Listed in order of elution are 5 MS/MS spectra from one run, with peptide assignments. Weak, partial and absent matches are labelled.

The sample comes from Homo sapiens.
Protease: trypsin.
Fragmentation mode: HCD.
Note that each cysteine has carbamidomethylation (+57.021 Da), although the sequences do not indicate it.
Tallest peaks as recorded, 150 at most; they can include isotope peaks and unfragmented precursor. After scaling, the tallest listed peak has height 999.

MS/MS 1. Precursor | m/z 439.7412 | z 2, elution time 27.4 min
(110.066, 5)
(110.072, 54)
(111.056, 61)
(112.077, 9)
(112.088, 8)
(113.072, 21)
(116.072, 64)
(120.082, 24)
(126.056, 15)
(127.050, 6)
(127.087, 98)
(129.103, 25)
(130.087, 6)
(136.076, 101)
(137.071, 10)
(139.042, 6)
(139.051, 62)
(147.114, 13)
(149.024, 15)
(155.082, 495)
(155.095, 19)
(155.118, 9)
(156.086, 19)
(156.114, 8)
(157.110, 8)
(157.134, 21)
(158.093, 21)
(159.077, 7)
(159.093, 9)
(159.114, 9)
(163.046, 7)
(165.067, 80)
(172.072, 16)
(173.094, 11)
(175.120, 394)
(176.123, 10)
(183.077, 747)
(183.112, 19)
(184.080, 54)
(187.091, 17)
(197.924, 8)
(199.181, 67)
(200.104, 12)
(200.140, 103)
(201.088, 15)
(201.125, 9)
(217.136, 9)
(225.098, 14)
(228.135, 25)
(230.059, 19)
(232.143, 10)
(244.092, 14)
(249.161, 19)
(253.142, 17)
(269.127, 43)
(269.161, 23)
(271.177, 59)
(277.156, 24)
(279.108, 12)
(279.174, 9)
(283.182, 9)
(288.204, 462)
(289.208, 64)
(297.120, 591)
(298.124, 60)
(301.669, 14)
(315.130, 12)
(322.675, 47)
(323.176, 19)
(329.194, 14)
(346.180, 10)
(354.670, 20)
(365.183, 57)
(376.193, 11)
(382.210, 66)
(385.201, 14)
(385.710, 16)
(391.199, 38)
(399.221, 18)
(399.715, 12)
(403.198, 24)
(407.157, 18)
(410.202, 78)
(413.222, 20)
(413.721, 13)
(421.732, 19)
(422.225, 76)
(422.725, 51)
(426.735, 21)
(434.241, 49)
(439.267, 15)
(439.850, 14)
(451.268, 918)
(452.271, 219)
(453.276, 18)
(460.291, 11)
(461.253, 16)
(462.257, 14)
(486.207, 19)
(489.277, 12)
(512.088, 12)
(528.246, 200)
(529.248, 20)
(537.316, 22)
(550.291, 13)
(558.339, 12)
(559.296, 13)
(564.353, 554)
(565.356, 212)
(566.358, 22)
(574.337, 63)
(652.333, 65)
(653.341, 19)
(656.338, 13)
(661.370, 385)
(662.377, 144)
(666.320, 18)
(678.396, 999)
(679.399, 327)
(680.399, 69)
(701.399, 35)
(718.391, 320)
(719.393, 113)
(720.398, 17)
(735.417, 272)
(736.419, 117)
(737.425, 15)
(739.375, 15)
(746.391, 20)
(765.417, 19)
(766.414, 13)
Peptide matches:
1. (ac)-TGNLYLR	99%
Organism: Homo sapiens; Order not fixed by the main ion series: none
What each peak is:
immonium R-NH3 112.088
a(1) 116.072
immonium Y 136.076
y(1)-H2O 157.110
y(1)-NH3 158.093
internal GN 172.072
a(2) 173.094
y(1) 175.120
y(1) isotope 176.123
b(2)-H2O 183.077
b(2)-H2O isotope 184.080
internal NL-CO 200.140
b(2) 201.088
internal NL 228.135
internal LY-CO 249.161
y(2)-NH3 271.177
internal LY 277.156
y(2) 288.204
y(2) isotope 289.208
b(3)-H2O 297.120
b(3)-H2O isotope 298.124
b(3) 315.130
internal NLY 391.199
b(4)-H2O 410.202
y(3)-NH3 434.241
y(3) 451.268
y(3) isotope 452.271
y(3) 2nd isotope 453.276
y(4) 564.353
y(4) isotope 565.356
y(4) 2nd isotope 566.358
y(5)-NH3 661.370
y(5)-NH3 isotope 662.377
y(5) 678.396
y(5) isotope 679.399
y(5) 2nd isotope 680.399
y(6)-NH3 718.391
y(6)-NH3 isotope 719.393
y(6)-NH3 2nd isotope 720.398
y(6) 735.417
y(6) isotope 736.419
y(6) 2nd isotope 737.425

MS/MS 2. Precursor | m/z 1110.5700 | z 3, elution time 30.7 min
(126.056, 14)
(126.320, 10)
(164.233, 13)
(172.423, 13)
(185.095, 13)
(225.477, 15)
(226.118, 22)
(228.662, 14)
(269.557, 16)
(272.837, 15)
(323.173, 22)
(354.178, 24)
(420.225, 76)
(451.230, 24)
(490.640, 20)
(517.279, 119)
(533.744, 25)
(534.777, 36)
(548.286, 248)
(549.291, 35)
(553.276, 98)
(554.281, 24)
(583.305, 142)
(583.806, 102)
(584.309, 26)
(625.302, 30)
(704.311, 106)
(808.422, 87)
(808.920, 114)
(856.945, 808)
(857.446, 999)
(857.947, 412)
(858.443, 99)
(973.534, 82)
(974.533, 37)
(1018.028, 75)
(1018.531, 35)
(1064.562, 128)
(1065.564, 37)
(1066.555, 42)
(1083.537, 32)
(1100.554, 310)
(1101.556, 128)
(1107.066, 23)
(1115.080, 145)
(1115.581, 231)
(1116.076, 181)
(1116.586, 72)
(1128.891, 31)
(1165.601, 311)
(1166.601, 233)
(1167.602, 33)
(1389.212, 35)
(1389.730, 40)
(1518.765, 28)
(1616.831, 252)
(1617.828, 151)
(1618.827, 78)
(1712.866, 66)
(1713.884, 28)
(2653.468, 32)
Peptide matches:
1. APQQQPPPQQPPPPQPPPQQPPPPPSYSPAR isolated at M+1	90%
Organism: Homo sapiens; Order not fixed by the main ion series: A1-Q5, P6-Q10, P13-Q15, P18-Q20, P22-R31
What each peak is:
internal PS 185.095
internal PQ 226.118
internal QPP 323.173
internal PQQ 354.178
internal QPPP 420.225
internal QQPP 451.230
internal PPPPQ 517.279
y(10)++ 534.777
internal PPPQQ 548.286
internal PPPQQ isotope 549.291
b(5) 553.276
b(5) isotope 554.281
y(11)++ 583.305
y(11)++ isotope 583.806
y(11)++ 2nd isotope 584.309
y(15)++ 808.422
y(15)++ isotope 808.920
y(16)++ 856.945
y(16)++ isotope 857.446
y(16)++ 2nd isotope 857.947
y(16)++ 3rd isotope 858.443
y(19)++ 1018.028
y(19)++ isotope 1018.531
y(20)++ 1066.555
b(10)-NH3 1083.537
b(10) 1100.554
b(10) isotope 1101.556
y(21)++ 1115.080
y(21)++ isotope 1115.581
y(21)++ 2nd isotope 1116.076
y(21)++ 3rd isotope 1116.586
y(11) 1165.601
y(11) isotope 1166.601
y(11) 2nd isotope 1167.602
y(14) 1518.765
b(15) 1616.831
b(15) isotope 1617.828
b(15) 2nd isotope 1618.827
y(16) 1712.866
y(16) isotope 1713.884

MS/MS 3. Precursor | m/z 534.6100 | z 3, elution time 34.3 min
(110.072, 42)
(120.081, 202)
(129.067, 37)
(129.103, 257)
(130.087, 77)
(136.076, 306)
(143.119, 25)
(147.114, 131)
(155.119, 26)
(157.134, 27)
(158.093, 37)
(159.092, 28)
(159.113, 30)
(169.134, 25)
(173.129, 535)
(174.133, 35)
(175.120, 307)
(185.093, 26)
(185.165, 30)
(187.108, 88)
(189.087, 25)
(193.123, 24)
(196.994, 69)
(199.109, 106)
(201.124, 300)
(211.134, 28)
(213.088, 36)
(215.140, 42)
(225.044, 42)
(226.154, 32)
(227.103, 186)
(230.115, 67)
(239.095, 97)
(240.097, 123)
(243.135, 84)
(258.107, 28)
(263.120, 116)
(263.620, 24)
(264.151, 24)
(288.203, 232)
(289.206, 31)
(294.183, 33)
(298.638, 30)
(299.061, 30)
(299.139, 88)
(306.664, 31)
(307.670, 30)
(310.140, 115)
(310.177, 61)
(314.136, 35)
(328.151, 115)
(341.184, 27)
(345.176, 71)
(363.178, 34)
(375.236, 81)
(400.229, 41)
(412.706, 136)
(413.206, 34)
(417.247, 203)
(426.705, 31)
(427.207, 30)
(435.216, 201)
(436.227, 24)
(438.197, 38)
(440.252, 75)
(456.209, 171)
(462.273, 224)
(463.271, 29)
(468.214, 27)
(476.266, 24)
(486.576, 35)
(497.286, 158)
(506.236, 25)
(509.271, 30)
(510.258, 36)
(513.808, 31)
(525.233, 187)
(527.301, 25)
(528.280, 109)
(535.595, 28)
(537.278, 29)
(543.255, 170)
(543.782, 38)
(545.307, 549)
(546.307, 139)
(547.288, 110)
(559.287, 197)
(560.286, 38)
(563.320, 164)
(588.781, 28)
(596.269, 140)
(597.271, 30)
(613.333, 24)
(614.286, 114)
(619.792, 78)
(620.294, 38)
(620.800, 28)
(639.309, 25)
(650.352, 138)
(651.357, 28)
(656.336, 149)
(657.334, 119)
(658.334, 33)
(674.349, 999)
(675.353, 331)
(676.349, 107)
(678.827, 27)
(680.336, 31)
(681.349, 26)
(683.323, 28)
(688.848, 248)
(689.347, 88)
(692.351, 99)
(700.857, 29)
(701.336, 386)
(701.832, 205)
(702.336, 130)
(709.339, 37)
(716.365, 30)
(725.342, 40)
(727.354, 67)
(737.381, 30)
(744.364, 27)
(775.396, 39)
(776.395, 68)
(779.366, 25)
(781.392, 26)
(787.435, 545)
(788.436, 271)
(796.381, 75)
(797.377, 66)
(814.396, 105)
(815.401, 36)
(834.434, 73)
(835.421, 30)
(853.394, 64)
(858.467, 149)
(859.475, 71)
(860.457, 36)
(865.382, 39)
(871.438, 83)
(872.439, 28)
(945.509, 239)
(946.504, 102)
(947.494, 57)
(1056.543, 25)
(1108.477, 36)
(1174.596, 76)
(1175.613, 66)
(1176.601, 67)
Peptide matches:
1. LSPETQSAIEQEIR isolated at M+1	90%
Organism: Homo sapiens; Order not fixed by the main ion series: L1-S2, P3-Q6
What each peak is:
y(1)-NH3 158.093
a(2) 173.129
a(2) isotope 174.133
y(1) 175.120
internal SP 185.093
internal PE-CO 199.109
b(2) 201.124
internal IE-CO 215.140
internal PE 227.103
internal TQ 230.115
internal EQ-H2O 240.097
internal IE 243.135
internal EQ 258.107
y(4)-H2O++ 264.151
y(2) 288.203
y(2) isotope 289.206
internal PET-H2O 310.140
internal SPE 314.136
internal PET 328.151
y(3) 417.247
internal PETQ 456.209
b(5)-H2O 510.258
y(4)-H2O 527.301
prec-H2O+++ 528.280
y(4) 545.307
y(4) isotope 546.307
y(5) 674.349
y(5) isotope 675.353
y(12)-NH3++ 692.351
y(12)++ 700.857
b(7)-H2O 725.342
y(6) 787.435
y(6) isotope 788.436
b(8)-H2O 796.381
b(8)-H2O isotope 797.377
b(8) 814.396
b(8) isotope 815.401
y(7) 858.467
y(7) isotope 859.475
y(8) 945.509
y(8) isotope 946.504

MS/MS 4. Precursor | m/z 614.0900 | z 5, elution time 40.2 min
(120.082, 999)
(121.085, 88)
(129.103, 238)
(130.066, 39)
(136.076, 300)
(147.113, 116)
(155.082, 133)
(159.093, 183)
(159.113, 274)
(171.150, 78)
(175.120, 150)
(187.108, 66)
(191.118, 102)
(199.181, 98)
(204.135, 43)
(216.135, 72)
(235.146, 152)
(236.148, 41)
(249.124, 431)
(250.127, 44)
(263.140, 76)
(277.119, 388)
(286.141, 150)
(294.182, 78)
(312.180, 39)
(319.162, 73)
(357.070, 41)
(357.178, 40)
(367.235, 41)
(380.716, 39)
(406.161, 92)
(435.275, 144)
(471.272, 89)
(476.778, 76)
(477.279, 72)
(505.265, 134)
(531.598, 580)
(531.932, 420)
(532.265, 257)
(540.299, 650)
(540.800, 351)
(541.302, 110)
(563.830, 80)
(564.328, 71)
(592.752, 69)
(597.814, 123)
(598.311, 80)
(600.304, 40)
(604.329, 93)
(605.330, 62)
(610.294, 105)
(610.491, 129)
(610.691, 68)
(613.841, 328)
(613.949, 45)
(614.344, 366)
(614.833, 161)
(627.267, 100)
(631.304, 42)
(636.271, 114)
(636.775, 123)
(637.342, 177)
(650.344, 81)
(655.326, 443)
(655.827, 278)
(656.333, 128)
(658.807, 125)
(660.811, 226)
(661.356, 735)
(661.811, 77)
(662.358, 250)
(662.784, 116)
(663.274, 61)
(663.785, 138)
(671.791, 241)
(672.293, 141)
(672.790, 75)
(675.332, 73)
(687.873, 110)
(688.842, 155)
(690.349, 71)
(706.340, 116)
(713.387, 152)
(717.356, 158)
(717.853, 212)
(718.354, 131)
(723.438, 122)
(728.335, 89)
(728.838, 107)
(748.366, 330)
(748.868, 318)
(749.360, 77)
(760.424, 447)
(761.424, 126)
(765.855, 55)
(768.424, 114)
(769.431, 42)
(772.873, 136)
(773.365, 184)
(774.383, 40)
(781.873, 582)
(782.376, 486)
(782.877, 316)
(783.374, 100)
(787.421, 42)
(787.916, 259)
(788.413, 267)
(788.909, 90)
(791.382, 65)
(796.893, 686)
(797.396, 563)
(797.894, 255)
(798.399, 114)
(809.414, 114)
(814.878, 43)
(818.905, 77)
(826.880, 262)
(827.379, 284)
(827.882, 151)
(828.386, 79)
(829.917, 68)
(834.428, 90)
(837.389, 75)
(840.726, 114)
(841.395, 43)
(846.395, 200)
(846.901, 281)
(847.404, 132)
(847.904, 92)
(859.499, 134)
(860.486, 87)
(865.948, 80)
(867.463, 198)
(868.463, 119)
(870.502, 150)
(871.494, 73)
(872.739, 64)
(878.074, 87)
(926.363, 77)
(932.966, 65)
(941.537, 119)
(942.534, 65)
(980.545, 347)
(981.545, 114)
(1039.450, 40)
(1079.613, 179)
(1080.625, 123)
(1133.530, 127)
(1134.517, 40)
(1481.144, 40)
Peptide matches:
1. Q(deam)AAFQMQMHESALPWDDHRPQVTWR	45%
2. QAAFQMQ(deam)MHESALPWDDHRPQVTWR	15%
3. QAAFQ(deam)MQMHESALPWDDHRPQVTWR	15%
4. QAAFQMQMHESALPWDDHRPQVTWR isolated at M+1	15%
Organism: Homo sapiens
What each peak is for the first candidate:
immonium F 120.082
immonium F isotope 121.085
immonium W 159.093
y(1) 175.120
y(12)+++ 531.598
y(12)+++ isotope 531.932
y(12)+++ 2nd isotope 532.265
y(8)++ 540.299
y(8)++ isotope 540.800
y(8)++ 2nd isotope 541.302
y(9)++ 597.814
y(9)++ isotope 598.311
prec-H2O^5 610.491
prec-NH3^5 610.691
y(10)++ 655.326
y(10)++ isotope 655.827
y(10)++ 2nd isotope 656.333
y(11)++ 748.366
y(11)++ isotope 748.868
y(6)-H2O 768.424
y(6)-H2O isotope 769.431
y(12)++ 796.893
y(12)++ isotope 797.396
y(12)++ 2nd isotope 797.894
y(12)++ 3rd isotope 798.399
y(20)+++ 840.726

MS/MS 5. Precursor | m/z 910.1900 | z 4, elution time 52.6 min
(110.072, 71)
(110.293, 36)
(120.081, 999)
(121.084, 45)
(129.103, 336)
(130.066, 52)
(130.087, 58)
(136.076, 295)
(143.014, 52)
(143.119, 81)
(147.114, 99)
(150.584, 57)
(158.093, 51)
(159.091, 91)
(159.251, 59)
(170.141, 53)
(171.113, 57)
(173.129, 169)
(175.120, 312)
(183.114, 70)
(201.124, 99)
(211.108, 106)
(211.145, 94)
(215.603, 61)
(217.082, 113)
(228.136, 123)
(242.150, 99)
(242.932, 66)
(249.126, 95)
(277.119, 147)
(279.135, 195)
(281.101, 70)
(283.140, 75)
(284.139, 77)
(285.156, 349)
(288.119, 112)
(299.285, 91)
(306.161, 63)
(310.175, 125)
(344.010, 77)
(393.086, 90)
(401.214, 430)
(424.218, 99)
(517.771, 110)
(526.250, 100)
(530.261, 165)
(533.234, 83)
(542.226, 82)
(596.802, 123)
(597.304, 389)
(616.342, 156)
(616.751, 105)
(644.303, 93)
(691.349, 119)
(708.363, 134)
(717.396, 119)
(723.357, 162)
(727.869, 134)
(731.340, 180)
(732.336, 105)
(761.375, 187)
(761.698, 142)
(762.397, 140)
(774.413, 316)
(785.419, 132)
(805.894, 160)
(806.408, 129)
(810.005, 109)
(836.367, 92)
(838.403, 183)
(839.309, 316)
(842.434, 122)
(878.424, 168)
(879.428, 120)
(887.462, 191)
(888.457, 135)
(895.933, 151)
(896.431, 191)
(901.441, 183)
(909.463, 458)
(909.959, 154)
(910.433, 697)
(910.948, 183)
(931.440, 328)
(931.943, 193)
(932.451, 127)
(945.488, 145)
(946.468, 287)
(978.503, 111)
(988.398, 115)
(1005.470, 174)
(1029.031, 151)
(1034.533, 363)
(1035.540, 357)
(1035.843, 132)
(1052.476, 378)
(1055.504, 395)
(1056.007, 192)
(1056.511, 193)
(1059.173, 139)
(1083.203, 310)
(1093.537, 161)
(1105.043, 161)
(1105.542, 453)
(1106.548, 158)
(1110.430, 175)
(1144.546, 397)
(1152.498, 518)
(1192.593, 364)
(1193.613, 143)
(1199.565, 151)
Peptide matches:
1. FENAAAGNKPEAVEVTFADFDGVLYHISNPNGDK isolated at M+1	85%
2. anything else	15%
Organism: Homo sapiens; Order not fixed by the main ion series: F1-E2, N3-A4, A6-E14, T16-F17, F20-L24, Y25-I27, P30-D33
What each peak is:
immonium H 110.072
immonium F 120.081
immonium F isotope 121.084
y(1)-H2O 129.103
y(1)-NH3 130.087
immonium Y 136.076
y(1) 147.114
a(2) 249.126
b(2) 277.119
internal PEAVE 526.250
y(5) 530.261
b(5) 533.234
y(6) 644.303
y(7) 731.340
b(16)-H2O++ 805.894
y(15)++ 838.403
y(16)++ 895.933
y(16)++ isotope 896.431
y(17)++ 931.440
y(17)++ isotope 931.943
y(17)++ 2nd isotope 932.451
y(19)++ 1055.504
y(19)++ isotope 1056.007
y(19)++ 2nd isotope 1056.511
y(30)+++ 1059.173
y(20)++ 1105.043
y(20)++ isotope 1105.542
y(10) 1144.546